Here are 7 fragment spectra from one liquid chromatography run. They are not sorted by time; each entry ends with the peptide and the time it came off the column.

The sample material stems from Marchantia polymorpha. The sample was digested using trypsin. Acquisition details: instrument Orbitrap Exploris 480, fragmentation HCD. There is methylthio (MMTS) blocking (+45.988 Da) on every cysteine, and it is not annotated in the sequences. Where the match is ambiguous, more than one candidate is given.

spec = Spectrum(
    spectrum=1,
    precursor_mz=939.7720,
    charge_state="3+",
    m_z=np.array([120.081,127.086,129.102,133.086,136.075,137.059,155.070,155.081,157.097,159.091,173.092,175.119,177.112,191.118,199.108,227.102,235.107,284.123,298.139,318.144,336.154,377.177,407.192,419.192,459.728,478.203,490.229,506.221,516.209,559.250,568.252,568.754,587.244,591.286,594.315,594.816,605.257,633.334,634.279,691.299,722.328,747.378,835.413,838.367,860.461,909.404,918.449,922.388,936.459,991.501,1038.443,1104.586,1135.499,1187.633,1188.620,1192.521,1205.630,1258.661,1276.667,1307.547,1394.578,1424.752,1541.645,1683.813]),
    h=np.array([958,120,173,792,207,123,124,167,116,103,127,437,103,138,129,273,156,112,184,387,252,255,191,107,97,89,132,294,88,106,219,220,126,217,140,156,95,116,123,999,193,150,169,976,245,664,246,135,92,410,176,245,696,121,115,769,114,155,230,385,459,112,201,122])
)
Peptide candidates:
* GVLPEHNLMLTAFSDGPEAFGQESDR (high)
Peak annotations:
120.081 → Imm-F
127.086 → GP-CO internal
129.102 → a2+
155.081 → GP internal
157.097 → b2+
173.092 → TA internal
175.119 → y1+
199.108 → PE-CO internal
227.102 → PE internal
235.107 → FS internal
284.123 → GPE internal
298.139 → PEA internal
377.177 → y3+
407.192 → TAFS internal
478.203 → PEHN internal
506.221 → y4+
559.250 → y10-H2O++
568.252 → y10++
568.754 → y10++ isotope
591.286 → PEHNL internal
594.315 → b11-H2O++
594.816 → b11-H2O++ isotope
633.334 → b6+
634.279 → y5+
691.299 → y6+
722.328 → PEHNLM internal
747.378 → b7+
838.367 → y7+
860.461 → b8+
909.404 → y8+
991.501 → b9+
1038.443 → y9+
1104.586 → b10+
1135.499 → y10+
1192.521 → y11+
1205.630 → b11+
1258.661 → b12-H2O+
1276.667 → b12+
1307.547 → y12+
1394.578 → y13+
1541.645 → y14+
RT: 114.5 min

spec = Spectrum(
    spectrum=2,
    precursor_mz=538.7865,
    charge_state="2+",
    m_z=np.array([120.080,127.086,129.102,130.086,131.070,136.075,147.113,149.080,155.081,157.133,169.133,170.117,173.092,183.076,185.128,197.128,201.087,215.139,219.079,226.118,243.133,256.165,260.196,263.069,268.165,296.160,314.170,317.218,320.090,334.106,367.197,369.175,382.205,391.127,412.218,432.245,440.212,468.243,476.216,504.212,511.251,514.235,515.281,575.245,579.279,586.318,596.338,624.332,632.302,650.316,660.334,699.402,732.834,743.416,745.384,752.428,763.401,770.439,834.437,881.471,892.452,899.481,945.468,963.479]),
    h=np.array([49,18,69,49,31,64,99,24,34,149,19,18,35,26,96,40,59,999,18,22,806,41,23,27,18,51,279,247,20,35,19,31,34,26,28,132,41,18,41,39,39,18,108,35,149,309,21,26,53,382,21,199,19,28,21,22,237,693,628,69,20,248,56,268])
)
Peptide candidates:
* IEALAM(+15.99)DGLK (high)
Peak annotations:
129.102 → y1-H2O+
130.086 → y1-NH3+
147.113 → y1+
157.133 → AL-CO internal
173.092 → EA-CO internal
183.076 → EA-H2O internal
185.128 → AL internal
201.087 → EA internal
215.139 → a2+
219.079 → AM(+15.99) internal
243.133 → b2+
256.165 → ALA internal
260.196 → y2+
263.069 → M(+15.99)D internal
296.160 → b3-H2O+
314.170 → b3+
317.218 → y3+
320.090 → M(+15.99)DG internal
334.106 → AM(+15.99)D internal
382.205 → y7++
391.127 → AM(+15.99)DG internal
432.245 → y4+
515.281 → y5-CH4SO+
579.279 → y5+
586.318 → y6-CH4SO+
632.302 → y6-H2O+
650.316 → y6+
699.402 → y7-CH4SO+
745.384 → y7-H2O+
763.401 → y7+
770.439 → y8-CH4SO+
834.437 → y8+
899.481 → y9-CH4SO+
945.468 → y9-H2O+
963.479 → y9+
RT: 55.6 min

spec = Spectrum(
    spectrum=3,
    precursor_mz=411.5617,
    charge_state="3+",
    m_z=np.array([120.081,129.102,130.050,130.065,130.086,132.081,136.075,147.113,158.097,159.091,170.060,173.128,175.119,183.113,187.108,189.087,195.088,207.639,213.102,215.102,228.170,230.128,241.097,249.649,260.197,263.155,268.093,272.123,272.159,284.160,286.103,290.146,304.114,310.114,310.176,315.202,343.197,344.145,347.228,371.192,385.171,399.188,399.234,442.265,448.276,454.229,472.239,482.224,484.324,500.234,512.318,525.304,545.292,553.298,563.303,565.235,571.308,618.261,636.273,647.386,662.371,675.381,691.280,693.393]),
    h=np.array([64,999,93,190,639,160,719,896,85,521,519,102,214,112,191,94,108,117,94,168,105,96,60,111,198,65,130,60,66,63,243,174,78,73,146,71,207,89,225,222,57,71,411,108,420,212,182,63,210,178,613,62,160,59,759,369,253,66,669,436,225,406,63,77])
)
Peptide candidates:
* VKDVEVDTSIK (high)
Peak annotations:
129.102 → y1-H2O+
130.086 → y1-NH3+
147.113 → y1+
228.170 → b2+
260.197 → y2+
286.103 → DTS-H2O internal
304.114 → DTS internal
315.202 → a3+
343.197 → b3+
344.145 → DVE internal
347.228 → y3+
442.265 → b4+
448.276 → y4+
472.239 → KDVE internal
545.292 → y5-H2O+
553.298 → b5-H2O+
563.303 → y5+
571.308 → b5+
662.371 → y6+
RT: 38.4 min

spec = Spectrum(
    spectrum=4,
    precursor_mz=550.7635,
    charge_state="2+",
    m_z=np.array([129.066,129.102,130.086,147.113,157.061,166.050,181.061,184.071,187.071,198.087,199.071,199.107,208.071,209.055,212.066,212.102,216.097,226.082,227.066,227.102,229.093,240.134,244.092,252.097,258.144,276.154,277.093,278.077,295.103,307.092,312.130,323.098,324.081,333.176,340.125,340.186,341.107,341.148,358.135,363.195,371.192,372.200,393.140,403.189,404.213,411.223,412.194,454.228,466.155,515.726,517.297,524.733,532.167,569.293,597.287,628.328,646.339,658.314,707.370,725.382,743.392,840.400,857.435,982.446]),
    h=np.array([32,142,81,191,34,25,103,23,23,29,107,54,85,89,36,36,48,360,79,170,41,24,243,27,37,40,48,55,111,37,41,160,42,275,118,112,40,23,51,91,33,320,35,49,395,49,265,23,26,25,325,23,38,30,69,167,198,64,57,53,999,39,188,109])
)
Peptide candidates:
* ENNPELAGEK (high)
Peak annotations:
129.066 → AG internal
129.102 → y1-H2O+
130.086 → y1-NH3+
147.113 → y1+
187.071 → GE internal
199.107 → PE-CO internal
212.102 → NP internal
216.097 → a2+
226.082 → b2-H2O+
227.066 → b2-NH3+
227.102 → PE internal
229.093 → NN internal
244.092 → b2+
258.144 → y2-H2O+
276.154 → y2+
333.176 → y3+
340.125 → b3-H2O+
340.186 → PEL internal
341.107 → b3-NH3+
341.148 → NPE internal
358.135 → b3+
363.195 → y7-H2O++
371.192 → ELAG internal
372.200 → y7++
404.213 → y4+
411.223 → PELA internal
454.228 → NPEL internal
517.297 → y5+
597.287 → PELAGE internal
628.328 → y6-H2O+
646.339 → y6+
725.382 → y7-H2O+
743.392 → y7+
840.400 → y8-NH3+
857.435 → y8+
RT: 27.6 min

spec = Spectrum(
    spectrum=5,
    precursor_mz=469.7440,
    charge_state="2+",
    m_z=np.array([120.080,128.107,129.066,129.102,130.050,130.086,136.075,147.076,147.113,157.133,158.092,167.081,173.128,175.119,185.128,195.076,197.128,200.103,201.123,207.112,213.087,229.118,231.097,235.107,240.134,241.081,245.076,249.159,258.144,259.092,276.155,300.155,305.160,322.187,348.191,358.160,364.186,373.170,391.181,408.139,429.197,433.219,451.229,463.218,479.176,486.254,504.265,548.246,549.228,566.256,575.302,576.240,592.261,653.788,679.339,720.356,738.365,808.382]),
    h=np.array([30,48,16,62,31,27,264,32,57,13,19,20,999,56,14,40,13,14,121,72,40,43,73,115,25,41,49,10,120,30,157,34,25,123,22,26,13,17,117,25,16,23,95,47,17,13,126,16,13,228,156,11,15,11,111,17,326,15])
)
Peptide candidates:
* SIYALDEK (high)
Peak annotations:
129.102 → y1-H2O+
130.086 → y1-NH3+
136.075 → Imm-Y
147.113 → y1+
157.133 → AL-CO internal
173.128 → a2+
185.128 → AL internal
201.123 → b2+
207.112 → YA-CO internal
229.118 → LD internal
235.107 → YA internal
245.076 → DE internal
258.144 → y2-H2O+
276.155 → y2+
300.155 → ALD internal
348.191 → IYA internal
358.160 → LDE internal
364.186 → b3+
373.170 → y3-H2O+
391.181 → y3+
429.197 → ALDE internal
463.218 → YALD internal
486.254 → y4-H2O+
504.265 → y4+
575.302 → y5+
720.356 → y6-H2O+
738.365 → y6+
RT: 53.7 min

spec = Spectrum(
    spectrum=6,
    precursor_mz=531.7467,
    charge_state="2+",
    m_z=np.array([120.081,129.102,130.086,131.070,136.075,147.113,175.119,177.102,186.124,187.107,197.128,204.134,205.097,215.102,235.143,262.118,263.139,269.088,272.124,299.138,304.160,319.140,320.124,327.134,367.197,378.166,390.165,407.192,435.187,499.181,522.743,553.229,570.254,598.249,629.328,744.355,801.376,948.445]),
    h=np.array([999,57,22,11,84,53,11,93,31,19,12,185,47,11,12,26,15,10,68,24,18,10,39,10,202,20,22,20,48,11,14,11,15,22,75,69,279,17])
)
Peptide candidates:
* GGFGDVYYGK (high)
Peak annotations:
120.081 → Imm-F
129.102 → y1-H2O+
130.086 → y1-NH3+
136.075 → Imm-Y
147.113 → y1+
177.102 → GF-CO internal
186.124 → y2-H2O+
187.107 → y2-NH3+
204.134 → y2+
205.097 → GF internal
215.102 → DV internal
235.143 → VY-CO internal
262.118 → b3+
263.139 → VY internal
272.124 → GDV internal
299.138 → YY-CO internal
319.140 → b4+
320.124 → FGD internal
327.134 → YY internal
367.197 → y3+
378.166 → DVY internal
435.187 → GDVY internal
522.743 → prec-H2O++
629.328 → y5+
744.355 → y6+
801.376 → y7+
948.445 → y8+
RT: 64.6 min

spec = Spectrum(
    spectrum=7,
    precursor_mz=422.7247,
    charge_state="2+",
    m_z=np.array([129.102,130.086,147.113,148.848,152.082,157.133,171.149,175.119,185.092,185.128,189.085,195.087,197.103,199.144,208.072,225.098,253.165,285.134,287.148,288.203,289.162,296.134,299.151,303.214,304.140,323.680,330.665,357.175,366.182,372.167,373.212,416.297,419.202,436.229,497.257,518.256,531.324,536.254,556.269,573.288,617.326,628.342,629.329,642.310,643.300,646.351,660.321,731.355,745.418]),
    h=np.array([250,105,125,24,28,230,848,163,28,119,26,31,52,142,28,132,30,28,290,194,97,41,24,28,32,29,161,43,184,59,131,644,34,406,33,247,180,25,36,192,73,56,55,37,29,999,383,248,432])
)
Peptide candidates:
* LASHFNR (high)
Peak annotations:
157.133 → a2+
175.119 → y1+
185.128 → b2+
287.148 → y4++
289.162 → y2+
296.134 → ASH internal
330.665 → y5++
357.175 → y6-H2O++
366.182 → y6++
372.167 → SHF internal
419.202 → y3-NH3+
436.229 → y3+
573.288 → y4+
642.310 → y5-H2O+
643.300 → y5-NH3+
660.321 → y5+
731.355 → y6+
RT: 20.1 min